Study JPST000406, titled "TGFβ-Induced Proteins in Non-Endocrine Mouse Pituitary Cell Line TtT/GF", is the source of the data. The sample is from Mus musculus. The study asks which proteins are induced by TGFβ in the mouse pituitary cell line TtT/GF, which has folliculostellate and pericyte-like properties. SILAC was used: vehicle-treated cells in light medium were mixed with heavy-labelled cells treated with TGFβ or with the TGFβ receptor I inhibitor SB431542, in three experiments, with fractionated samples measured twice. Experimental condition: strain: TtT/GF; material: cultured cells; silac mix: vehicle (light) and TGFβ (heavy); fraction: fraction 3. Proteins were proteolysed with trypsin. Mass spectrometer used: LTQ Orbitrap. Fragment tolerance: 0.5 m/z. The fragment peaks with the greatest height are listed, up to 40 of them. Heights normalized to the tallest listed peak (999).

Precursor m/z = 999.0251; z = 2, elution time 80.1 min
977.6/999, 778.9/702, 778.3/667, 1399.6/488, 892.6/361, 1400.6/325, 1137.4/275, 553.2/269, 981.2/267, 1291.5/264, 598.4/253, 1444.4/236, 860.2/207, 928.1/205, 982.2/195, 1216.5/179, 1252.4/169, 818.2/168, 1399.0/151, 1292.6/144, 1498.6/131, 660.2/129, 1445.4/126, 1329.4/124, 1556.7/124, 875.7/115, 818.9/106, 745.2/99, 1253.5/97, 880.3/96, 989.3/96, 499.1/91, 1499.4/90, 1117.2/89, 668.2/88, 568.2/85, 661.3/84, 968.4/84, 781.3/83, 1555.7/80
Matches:
1. FVDHVFDEQVIDSLTVK[+6.0201] (confidence 99%)
Matched intensity: 43%
Cleavages seen: 11 of 16
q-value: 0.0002
Source protein: Dolichyl-diphosphooligosaccharide--protein glycosyltransferase subunit 1 (Rpn1, Q91YQ5)
Residues: 356-372
Species: Mus musculus
Order taken from the database: F1-V2, S13-K17
Annotation:
977.6/999 ?, 778.9/702 ?, 778.3/667 ?, 1399.6/488 y12, 892.6/361 ?, 1400.6/325 y12 13C, 1137.4/275 y10, 553.2/269 y5, 981.2/267 ?, 1291.5/264 ?, 598.4/253 ?, 1444.4/236 b12, 860.2/207 b7, 928.1/205 ?, 982.2/195 ?, 1216.5/179 b10, 1252.4/169 y11, 818.2/168 y14(2+), 1399.0/151 ?, 1292.6/144 ?, 1498.6/131 y13, 660.2/129 ?, 1445.4/126 b12 13C, 1329.4/124 b11, 1556.7/124 ?, 875.7/115 y15(2+), 818.9/106 ?, 745.2/99 b6, 1253.5/97 y11 13C, 880.3/96 y8, 989.3/96 b8, 499.1/91 b4, 1499.4/90 y13 13C, 1117.2/89 b9, 668.2/88 y6, 568.2/85 ?, 661.3/84 ?, 968.4/84 ?, 781.3/83 y7, 1555.7/80 ?